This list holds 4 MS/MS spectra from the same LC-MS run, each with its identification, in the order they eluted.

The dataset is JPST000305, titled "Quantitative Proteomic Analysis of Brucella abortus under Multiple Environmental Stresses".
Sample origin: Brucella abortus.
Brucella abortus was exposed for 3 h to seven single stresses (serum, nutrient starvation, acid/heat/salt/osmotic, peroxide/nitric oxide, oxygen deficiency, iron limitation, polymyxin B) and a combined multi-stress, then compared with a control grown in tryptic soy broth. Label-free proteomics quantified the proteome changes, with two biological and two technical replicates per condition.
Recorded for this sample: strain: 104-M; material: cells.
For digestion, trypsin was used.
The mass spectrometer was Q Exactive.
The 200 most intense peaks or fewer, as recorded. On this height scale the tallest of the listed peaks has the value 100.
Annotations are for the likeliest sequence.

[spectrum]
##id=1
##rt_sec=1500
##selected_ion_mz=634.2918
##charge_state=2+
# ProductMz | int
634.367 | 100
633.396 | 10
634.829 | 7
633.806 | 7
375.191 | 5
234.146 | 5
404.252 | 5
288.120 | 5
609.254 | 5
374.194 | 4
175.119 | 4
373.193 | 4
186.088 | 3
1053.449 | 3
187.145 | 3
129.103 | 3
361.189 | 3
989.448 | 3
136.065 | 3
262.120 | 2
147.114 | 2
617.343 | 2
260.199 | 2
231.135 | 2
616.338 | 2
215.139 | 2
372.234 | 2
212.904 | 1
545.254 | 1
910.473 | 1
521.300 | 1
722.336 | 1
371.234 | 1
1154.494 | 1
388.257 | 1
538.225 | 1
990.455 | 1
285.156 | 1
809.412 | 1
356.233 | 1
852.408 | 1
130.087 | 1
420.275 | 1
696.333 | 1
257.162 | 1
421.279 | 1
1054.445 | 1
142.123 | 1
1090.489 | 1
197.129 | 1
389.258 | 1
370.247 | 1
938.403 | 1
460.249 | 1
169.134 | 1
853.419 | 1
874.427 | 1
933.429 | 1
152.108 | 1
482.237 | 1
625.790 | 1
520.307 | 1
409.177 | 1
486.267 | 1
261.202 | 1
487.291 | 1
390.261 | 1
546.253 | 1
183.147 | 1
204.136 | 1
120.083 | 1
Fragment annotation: y1 +K at 147.114 | y3 +M[Oxidation]D at 409.177 | y4 +E at 538.225 | y5 +A at 609.254 | y6 +I at 722.336 | y8 +DT at 938.403 | y9 +D at 1053.449 | y10 +T at 1154.494 | b2 +LT at 215.139 | y1-H2O at 129.103 | y1-NH3 at 130.087 | y9-CH4SO at 989.448 | y10-CH4SO at 1090.489 | b2-H2O at 197.129 | a2 at 187.145 | prec-NH3++ at 625.790 | y9-CH4SO isotope at 990.455 | y9 isotope at 1054.445
Top candidate: LTDDTIAEM[Oxidation]DK
Certainty: confident
Formula: C51H86N12O23S
Error: +3.2 ppm
Bonds covered: 8 of 10
Protein match: Ribosome-recycling factor (frr, Q57CY0)
Protein positions: 164-174
Precursor neutral mass: 1266.569 Da

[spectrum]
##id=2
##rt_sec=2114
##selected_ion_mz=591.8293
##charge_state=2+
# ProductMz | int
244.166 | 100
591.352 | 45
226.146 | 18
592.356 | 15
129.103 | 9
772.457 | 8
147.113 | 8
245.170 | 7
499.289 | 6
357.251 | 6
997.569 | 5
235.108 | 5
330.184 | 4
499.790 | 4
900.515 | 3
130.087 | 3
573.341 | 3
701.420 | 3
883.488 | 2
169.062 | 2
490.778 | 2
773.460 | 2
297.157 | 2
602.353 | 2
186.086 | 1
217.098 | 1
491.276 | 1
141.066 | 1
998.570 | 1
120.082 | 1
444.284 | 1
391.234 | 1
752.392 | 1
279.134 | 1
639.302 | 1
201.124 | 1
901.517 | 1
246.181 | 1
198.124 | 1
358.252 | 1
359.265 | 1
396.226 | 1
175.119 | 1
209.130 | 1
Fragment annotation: y1 +K at 147.113 | y2 +V at 246.181 | y3 +L at 359.265 | y5 +NE at 602.353 | y6 +V at 701.420 | y7 +A at 772.457 | y8 +Q at 900.515 | y9 +P at 997.569 | y9++ at 499.289 | b2 +AN at 186.086 | y1-H2O at 129.103 | y1-NH3 at 130.087 | y8-NH3 at 883.488 | y9-NH3++ at 490.778 | b2-NH3 at 169.062 | internal PQA at 297.157 | internal PQAV at 396.226 | y9-NH3++ isotope at 491.276 | y9++ isotope at 499.790 | y7 isotope at 773.460 | y8 isotope at 901.517 | y9 isotope at 998.570
Top candidate: ANPQAVNELVK
Certainty: confident
Formula: C51H87N15O17
Error: +3.1 ppm
Bonds covered: 8 of 10
Protein match: Aspartyl/glutamyl-tRNA(Asn/Gln) amidotransferase subunit B (gatB, Q57DK8)
Protein positions: 483-493
Precursor neutral mass: 1181.644 Da

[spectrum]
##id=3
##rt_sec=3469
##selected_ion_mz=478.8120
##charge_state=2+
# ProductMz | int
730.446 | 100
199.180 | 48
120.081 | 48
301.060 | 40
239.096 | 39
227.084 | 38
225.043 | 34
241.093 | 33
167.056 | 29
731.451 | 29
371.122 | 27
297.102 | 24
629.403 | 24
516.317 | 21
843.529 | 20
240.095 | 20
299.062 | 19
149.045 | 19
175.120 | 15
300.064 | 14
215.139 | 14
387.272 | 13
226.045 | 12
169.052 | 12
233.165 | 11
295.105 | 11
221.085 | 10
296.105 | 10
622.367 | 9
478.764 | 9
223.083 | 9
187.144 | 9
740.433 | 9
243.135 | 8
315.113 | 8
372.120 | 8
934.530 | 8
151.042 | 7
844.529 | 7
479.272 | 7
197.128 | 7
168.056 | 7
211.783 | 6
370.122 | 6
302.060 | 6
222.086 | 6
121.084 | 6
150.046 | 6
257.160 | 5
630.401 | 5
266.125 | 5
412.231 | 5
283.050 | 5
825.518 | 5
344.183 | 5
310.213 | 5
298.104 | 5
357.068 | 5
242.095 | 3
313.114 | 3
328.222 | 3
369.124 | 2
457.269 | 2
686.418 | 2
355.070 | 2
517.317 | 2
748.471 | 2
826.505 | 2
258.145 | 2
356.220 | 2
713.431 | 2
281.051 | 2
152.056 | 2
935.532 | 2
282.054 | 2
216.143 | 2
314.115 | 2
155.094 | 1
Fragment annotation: y1 +R at 175.120 | y3 +LV at 387.272 | y4 +E at 516.317 | y5 +L at 629.403 | y6 +T at 730.446 | y7 +L at 843.529 | b3 +ILT at 328.222 | y2-NH3 at 257.160 | y6-NH3 at 713.431 | y7-H2O at 825.518 | y7-NH3 at 826.505 | b3-H2O at 310.213 | a2 at 199.180 | internal TLE at 344.183 | internal LEL at 356.220 | internal LTLE at 457.269 | y4 isotope at 517.317 | y5 isotope at 630.401 | y6 isotope at 731.451 | y7 isotope at 844.529
Top candidate: ILTLELVR
Certainty: confident
Formula: C44H81N11O12
Error: +3.0 ppm
Bonds covered: 6 of 7
Protein match: Fructose-1,6-bisphosphatase (glpX, Q57CM3)
Protein positions: 15-22
Precursor neutral mass: 955.609 Da

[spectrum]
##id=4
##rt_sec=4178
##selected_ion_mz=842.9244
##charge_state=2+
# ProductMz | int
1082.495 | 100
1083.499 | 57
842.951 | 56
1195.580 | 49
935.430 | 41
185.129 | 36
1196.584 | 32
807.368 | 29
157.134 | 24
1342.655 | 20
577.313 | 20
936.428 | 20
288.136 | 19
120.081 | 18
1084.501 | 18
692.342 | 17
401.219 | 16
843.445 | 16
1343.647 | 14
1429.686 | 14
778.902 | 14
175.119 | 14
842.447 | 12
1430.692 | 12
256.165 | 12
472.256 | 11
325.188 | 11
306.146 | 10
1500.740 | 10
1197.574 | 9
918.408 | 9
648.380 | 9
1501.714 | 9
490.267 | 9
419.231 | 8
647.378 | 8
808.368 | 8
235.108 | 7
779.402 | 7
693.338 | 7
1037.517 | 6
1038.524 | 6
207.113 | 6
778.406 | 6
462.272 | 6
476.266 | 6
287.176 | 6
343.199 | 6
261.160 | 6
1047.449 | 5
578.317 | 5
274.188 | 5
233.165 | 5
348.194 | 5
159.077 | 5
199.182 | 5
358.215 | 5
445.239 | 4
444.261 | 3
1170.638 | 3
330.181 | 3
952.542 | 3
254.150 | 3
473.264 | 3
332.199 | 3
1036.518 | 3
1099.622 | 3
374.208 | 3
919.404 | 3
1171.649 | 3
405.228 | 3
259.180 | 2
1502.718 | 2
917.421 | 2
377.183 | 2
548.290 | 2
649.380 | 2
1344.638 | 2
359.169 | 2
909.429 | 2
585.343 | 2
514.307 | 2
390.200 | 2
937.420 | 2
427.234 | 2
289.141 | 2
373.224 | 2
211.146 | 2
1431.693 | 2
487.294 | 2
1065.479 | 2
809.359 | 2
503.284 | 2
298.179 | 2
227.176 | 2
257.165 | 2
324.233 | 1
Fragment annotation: y1 +R at 175.119 | y2 +V at 274.188 | y3 +M at 405.228 | y4 +A at 476.266 | y5 +T at 577.313 | y6 +D at 692.342 | y7 +D at 807.368 | y8 +Q at 935.430 | y9 +F at 1082.495 | y10 +L at 1195.580 | y11 +F at 1342.655 | y12 +S at 1429.686 | b2 +AL at 185.129 | b3 +A at 256.165 | b4 +S at 343.199 | b5 +F at 490.267 | y2-NH3 at 257.165 | y8-H2O at 917.421 | y8-NH3 at 918.408 | y9-NH3 at 1065.479 | b4-H2O at 325.188 | b5-H2O at 472.256 | b6-H2O at 585.343 | a2 at 157.134 | a5 at 462.272 | internal AS at 159.077 | internal SF-CO at 207.113 | internal FL-CO at 233.165 | internal SF at 235.108 | internal FL at 261.160 | internal ASF-H2O at 288.136 | internal ASF at 306.146 | internal SFL-H2O at 330.181 | internal SFL at 348.194 | internal LASF at 419.231 | imm(F) at 120.081 | internal ASF-H2O isotope at 289.141 | y5 isotope at 578.317 | y7 isotope at 808.368 | y8-NH3 isotope at 919.404 | y8 isotope at 936.428 | y9 isotope at 1083.499 | y9 2nd isotope at 1084.501 | y10 isotope at 1196.584 | y11 isotope at 1343.647 | y12 isotope at 1430.692 | y12 2nd isotope at 1431.693
Top candidate: ALASFLFQDDTAMVR
Certainty: confident
Formula: C75H117N19O23S
Error: +3.1 ppm
Bonds covered: 13 of 14
Protein match: Chaperone protein ClpB (clpB, Q57B27)
Protein positions: 617-631
Precursor neutral mass: 1683.834 Da